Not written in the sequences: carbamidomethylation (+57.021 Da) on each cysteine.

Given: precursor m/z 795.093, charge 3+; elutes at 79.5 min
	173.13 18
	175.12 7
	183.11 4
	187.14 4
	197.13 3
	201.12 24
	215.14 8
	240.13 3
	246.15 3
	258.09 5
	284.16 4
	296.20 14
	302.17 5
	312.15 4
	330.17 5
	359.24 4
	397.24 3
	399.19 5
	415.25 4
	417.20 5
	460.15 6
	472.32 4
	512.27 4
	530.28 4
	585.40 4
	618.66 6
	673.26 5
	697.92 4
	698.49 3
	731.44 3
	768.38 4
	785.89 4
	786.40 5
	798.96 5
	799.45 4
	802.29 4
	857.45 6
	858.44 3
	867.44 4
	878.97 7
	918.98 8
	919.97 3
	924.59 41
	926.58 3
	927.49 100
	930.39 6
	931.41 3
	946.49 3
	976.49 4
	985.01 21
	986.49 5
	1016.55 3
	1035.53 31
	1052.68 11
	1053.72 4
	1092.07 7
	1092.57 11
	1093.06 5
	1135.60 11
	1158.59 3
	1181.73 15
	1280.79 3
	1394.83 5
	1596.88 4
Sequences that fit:
- ISITDPCSDNVEKPELLLLAR 99%
Modified residues: only the fixed ones
Monoisotopic mass: 2382.2465 Da
Bond coverage: 18 of 20
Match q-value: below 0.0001
Source protein: Tetratricopeptide repeat protein 27 (100122529, A0A7M7G7G3)
Location: 105-125
Order not shown by the fragments: S8-D9, P14-E15
Fragment annotation: 927.49 [y(16)++], 924.59 [y(8)], 1035.53 [y(18)++], 201.12 [b(2)], 985.01 [y(17)++], 173.13 [a(2)], 1181.73 [y(10)], 296.20 [b(3)-H2O], 1135.60 [y(20)++], 1092.57 [y(19)++ M+1], 1052.68 [y(9)], 918.98 [y(16)-NH3++], 215.14 [int IT], 1092.07 [y(19)++], 878.97 [y(15)++], 175.12 [y(1)], 460.15 [int DPCS], 417.20 [int SITD], 258.09 [int PC], 673.26 [int PCSDNV], 330.17 [int ITD], 1394.83 [y(12)], 798.96 [y(14)++], 302.17 [int SIT], 415.25 [b(4)], 1596.88 [y(14)], 187.14 [int IT-CO], 472.32 [y(4)], 284.16 [int SIT-H2O], 183.11 [b(2)-H2O], 530.28 [b(5)], 312.15 [int ITD-H2O], 512.27 [b(5)-H2O], 697.92 [y(12)++], 976.49 [y(17)-NH3++], 359.24 [y(3)], 585.40 [y(5)], 197.13 [int IT-H2O], 246.15 [y(2)], 397.24 [b(4)-H2O], 1280.79 [y(11)], 698.49 [y(6)]

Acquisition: Source organism: Nasonia vitripennis. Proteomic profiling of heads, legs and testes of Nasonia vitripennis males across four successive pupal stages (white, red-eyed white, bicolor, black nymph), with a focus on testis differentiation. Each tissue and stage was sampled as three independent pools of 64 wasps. The digestion used trypsin. The measurements were made on Q Exactive HF.